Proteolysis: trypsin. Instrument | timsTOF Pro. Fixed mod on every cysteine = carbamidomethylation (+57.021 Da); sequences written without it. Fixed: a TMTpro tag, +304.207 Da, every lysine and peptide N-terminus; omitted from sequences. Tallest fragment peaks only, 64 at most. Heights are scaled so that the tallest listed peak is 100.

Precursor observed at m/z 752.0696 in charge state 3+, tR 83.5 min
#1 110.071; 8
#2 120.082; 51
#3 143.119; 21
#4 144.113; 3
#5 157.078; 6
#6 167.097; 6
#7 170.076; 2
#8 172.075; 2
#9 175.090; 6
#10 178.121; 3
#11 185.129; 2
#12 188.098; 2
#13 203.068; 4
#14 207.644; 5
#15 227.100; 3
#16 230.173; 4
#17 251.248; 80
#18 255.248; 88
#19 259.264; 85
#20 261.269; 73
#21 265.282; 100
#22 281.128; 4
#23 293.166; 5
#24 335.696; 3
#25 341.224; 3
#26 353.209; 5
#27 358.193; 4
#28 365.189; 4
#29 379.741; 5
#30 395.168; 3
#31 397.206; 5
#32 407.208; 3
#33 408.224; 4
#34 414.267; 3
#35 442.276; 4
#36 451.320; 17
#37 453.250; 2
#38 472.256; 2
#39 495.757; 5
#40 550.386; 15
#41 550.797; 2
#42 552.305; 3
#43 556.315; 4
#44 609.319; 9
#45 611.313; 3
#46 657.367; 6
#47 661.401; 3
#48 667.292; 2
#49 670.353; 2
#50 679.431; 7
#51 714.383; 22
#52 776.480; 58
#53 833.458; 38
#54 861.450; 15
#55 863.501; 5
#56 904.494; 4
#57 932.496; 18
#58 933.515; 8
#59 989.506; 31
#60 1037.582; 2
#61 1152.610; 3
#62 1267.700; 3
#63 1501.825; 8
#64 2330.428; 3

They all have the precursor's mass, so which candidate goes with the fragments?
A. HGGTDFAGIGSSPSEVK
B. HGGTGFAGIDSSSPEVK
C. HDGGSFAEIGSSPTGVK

B fits best. Matching the b and y ions to the spectrum gives 10 for A, 15 for B and 3 for C.

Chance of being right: 0.99
Interpreted peaks: 110.071: H immonium | 120.082: F immonium | 379.741: y4-H2O^2 | 442.276: b1 | 451.320: y1 | 550.386: y2 | 556.315: b3 | 609.319: b10^2 | 657.367: b4 | 679.431: y3 | 714.383: b5 | 776.480: y4 | 833.458: a6 | 861.450: b6 | 863.501: y5 | 904.494: a7 | 932.496: b7 | 933.515: y6-NH3 | 989.506: b8 | 1037.582: y7 | 1152.610: y8